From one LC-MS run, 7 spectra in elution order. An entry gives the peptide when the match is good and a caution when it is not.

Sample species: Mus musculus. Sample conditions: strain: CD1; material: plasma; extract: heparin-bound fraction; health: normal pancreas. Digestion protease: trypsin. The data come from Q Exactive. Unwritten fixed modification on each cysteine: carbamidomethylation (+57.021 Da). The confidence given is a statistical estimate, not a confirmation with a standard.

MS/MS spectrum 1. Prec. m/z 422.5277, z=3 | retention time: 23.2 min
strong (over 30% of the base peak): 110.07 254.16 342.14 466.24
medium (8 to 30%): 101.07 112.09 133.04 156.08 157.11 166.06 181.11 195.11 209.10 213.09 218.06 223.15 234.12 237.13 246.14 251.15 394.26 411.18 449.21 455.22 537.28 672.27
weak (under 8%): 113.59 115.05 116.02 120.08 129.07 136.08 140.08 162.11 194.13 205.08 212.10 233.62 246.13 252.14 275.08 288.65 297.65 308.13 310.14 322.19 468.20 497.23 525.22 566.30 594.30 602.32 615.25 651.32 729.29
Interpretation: RPPDAGGCLHAD, probability 0.99
Calculated mass: 1264.5619 Da
Bond coverage: 8 of 11
Annotated peaks: 466.24 is b4+, 110.07 is imm H, 254.16 is b2+, 342.14 is y3+, 251.15 is internal-LH, 209.10 is internal-HA, 133.04 is imm C(cam), 455.22 is y4+, 195.11 is internal-PP, 537.28 is b5+, 218.06 is internal-GC, 237.13 is b2-NH3+, 449.21 is b4-NH3+, 223.15 is internal-LH-CO, 411.18 is internal-CLH, 112.09 is imm R-NH3, 101.07 is internal-AG-CO, 672.27 is y6+, 213.09 is internal-PD, 181.11 is internal-HA-CO, 297.65 is b6++, 310.14 is internal-PPD, 729.29 is y7+, 275.08 is internal-GGC, 205.08 is y2+, 322.19 is internal-LHA, 115.05 is internal-GG, 615.25 is y5+, 566.30 is a6+, 468.20 is internal-GCLH, 594.30 is b6+, 233.62 is b4++, 651.32 is b7+, 288.65 is b6-H2O++, 129.07 is internal-AG, 308.13 is y5++

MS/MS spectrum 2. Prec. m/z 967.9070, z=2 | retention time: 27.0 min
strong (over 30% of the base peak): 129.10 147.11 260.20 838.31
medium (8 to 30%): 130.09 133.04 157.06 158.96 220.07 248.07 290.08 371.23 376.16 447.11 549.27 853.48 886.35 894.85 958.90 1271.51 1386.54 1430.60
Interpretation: CSKESNTELAEDCEIK and a sodium ion in place of a proton (+21.982 Da), position not fixed by the fragments, probability 0.90
Annotated peaks: 129.10 is y1-H2O+, 147.11 is y1+, 260.20 is y2+, 838.31 is b14++, 130.09 is y1-NH3+, 1430.60 is y12+, 549.27 is y4+, 1386.54 is b12+, 958.90 is parent-H2O++, 220.07 is a2+, 248.07 is b2+, 886.35 is y7+, 1271.51 is b11+, 376.16 is b3+, 133.04 is a1+, 894.85 is b15++, 290.08 is internal-CE, 371.23 is y3-H2O+

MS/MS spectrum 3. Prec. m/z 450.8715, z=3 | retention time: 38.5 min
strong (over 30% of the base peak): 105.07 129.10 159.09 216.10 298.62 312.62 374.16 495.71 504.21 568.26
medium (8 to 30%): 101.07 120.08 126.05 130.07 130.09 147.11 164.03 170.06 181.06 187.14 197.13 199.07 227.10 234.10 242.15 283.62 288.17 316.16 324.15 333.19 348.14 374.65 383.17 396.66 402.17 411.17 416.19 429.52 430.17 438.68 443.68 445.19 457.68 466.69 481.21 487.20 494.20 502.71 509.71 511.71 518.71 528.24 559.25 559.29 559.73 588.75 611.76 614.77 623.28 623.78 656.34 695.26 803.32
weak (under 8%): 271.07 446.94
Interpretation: SQLQEAPPEWK + a calcium ion in place of two protons (+37.947 Da) (site open), probability 0.90
Annotated peaks: 159.09 is imm W, 129.10 is y1-H2O+, 568.26 is y9++, 216.10 is b2+, 559.25 is y9-H2O++, 130.09 is y1-NH3+, 147.11 is y1+, 333.19 is y2+, 623.78 is y10-NH3++, 656.34 is y5+, 502.71 is y8-H2O++, 559.29 is y4+, 101.07 is imm Q, 324.15 is internal-PPE, 316.16 is y2-NH3+, 623.28 is y10-H2O++, 438.68 is y7-H2O++, 695.26 is b6+, 511.71 is y8++, 199.07 is b2-NH3+

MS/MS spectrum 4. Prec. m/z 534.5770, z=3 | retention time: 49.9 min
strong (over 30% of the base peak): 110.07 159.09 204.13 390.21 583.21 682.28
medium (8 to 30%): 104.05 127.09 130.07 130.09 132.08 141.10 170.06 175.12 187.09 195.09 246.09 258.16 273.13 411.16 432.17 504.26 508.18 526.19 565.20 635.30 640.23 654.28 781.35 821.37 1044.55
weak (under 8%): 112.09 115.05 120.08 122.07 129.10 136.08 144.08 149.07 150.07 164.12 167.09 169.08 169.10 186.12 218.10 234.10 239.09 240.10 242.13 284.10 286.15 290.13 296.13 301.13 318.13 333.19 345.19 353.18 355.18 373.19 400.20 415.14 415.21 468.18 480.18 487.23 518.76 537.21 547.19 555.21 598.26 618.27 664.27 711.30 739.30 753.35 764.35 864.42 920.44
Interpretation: unassigned

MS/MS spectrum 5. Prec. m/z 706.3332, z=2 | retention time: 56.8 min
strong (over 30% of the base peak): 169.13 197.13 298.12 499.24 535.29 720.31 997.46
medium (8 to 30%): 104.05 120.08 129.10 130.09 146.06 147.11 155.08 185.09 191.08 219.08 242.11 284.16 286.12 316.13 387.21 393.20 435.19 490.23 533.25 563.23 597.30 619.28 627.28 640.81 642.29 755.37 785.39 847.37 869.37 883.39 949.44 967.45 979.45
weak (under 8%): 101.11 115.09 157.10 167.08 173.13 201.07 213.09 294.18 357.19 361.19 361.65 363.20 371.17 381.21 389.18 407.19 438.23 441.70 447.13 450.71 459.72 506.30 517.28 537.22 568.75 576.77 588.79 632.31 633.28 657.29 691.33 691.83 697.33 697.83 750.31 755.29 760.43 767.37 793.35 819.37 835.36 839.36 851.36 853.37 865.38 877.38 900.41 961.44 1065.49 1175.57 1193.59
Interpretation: not identified

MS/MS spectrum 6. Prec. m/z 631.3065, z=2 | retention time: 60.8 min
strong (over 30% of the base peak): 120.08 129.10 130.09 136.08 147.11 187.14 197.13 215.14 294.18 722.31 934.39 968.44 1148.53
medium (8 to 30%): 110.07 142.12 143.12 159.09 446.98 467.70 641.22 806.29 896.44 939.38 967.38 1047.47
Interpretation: ITLPDFSGDFK plus a sodium ion in place of a proton (+21.982 Da), site not determined, probability 0.90
Annotated peaks: 934.39 is y8+, 120.08 is imm F, 147.11 is y1+, 294.18 is y2+, 129.10 is y1-H2O+, 187.14 is a2+, 197.13 is b2-H2O+, 130.09 is y1-NH3+, 968.44 is b9+, 215.14 is b2+, 722.31 is y6+, 1148.53 is y10+, 641.22 is internal-PDFSGD[Cation:Na], 1047.47 is y9+, 467.70 is y8++

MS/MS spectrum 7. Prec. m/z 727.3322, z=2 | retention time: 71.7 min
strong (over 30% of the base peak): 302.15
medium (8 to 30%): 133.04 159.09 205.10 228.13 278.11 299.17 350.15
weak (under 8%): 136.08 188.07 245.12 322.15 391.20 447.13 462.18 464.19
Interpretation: WYNLAVGSTCPW, probability 0.80
Annotated peaks: 302.15 is y2+, 159.09 is imm W, 205.10 is y1+, 133.04 is imm C(cam), 278.11 is internal-YN, 299.17 is internal-NLA, 350.15 is b2+, 228.13 is internal-NL, 322.15 is a2+, 464.19 is b3+, 136.08 is imm Y, 462.18 is y3+, 391.20 is internal-YNL